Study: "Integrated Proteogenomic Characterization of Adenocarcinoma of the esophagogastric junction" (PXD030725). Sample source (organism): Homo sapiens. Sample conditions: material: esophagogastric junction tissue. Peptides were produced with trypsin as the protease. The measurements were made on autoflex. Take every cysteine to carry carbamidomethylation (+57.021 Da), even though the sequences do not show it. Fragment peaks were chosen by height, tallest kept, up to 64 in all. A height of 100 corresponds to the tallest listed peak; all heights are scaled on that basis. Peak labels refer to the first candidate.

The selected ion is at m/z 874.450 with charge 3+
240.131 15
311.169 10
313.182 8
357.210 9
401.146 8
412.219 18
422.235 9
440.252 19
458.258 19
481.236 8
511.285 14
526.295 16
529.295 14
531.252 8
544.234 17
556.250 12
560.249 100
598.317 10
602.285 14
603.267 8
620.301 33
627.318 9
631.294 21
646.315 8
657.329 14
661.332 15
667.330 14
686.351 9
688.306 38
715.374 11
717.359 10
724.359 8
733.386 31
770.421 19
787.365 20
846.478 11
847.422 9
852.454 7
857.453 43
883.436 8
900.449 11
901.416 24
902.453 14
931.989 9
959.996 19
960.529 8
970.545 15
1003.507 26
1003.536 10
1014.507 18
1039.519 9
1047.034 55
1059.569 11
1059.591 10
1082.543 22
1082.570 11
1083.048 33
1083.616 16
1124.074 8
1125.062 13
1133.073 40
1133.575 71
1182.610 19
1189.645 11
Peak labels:
240.131 b3-H2O+
357.210 b4+
440.252 b5-H2O+
458.258 b5+
511.285 b6-H2O+
526.295 y4+
529.295 b6+
598.317 b7-H2O+
657.329 y5+
770.421 y6+
847.422 b10+
852.454 y14++
857.453 y7+
900.449 b11-H2O+
959.996 y17++
970.545 y8+
1003.507 y18++
1047.034 y19++
1082.543 y20++
1083.048 y20++ iso1
1083.616 y9+
1124.074 y21-H2O++
1133.073 y21++
1133.575 y21++ iso1
1182.610 y22++
Putative peptide: ASVVTASSGSALQYDTLISLMEHLK
Conf.: 0.99
Modifications: none
Share of listed intensity explained: 47%
Taxon: Homo sapiens
Neutral mass: 2620.328 Da
Order not shown by the fragments: A1-V3, G9-S10, L12-T16, E22-K25